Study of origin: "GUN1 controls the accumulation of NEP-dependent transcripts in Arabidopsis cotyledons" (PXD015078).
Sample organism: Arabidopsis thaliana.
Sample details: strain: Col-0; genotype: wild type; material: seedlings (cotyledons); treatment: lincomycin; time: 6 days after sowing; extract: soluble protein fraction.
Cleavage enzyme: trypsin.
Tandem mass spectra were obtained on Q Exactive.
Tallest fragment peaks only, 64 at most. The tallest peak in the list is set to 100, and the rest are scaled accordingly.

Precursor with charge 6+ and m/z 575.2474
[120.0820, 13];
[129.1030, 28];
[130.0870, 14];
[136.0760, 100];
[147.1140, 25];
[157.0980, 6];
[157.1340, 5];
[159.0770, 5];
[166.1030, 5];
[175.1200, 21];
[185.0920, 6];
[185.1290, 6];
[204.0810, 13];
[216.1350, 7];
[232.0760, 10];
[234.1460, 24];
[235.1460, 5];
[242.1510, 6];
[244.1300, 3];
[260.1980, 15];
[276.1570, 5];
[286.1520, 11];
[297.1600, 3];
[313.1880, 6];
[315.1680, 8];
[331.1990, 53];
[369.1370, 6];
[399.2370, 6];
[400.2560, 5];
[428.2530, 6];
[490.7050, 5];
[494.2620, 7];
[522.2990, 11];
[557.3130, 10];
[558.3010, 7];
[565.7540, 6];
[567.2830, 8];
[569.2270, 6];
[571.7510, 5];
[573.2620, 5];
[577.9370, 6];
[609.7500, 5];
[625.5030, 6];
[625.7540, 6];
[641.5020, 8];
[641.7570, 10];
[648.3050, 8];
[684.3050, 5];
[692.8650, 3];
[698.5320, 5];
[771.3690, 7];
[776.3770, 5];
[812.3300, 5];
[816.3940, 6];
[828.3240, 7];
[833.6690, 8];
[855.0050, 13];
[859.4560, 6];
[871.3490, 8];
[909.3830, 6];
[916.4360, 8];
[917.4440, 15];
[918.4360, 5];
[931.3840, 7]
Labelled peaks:
- 147.1140: y1
- 234.1460: y2
- 331.1990: y3
- 166.1030: y3^2+
- 494.2620: y4
- 771.3690: y6
- 232.0760: b2
- 369.1370: b3
- 871.3490: b7
- 569.2270: b9^2+
- 855.0050: b20^3+
- 129.1030: y1-H2O
- 130.0870: y1-NH3
- 216.1350: y2-H2O
- 313.1880: y3-H2O
- 157.0980: y3-H2O^2+
- 204.0810: a2
- 185.0920: internal PS
- 120.0820: imm F
- 136.0760: imm Y
Top candidate: C(+57.02)AHHNNHHEGFM(+15.99)NFM(+15.99)HRDEEINYYPSK - 90%
Modified residues: carbamidomethylation on C1, oxidation on M12 and oxidation on M15
Mass error: +6.0 ppm
Explained intensity: 54%
Bonds covered: 10 of 26
Observed mass: 3445.441 Da
Order taken from the database: C1-A2, H4-H7, H8-E9, G10-E20, N22-Y23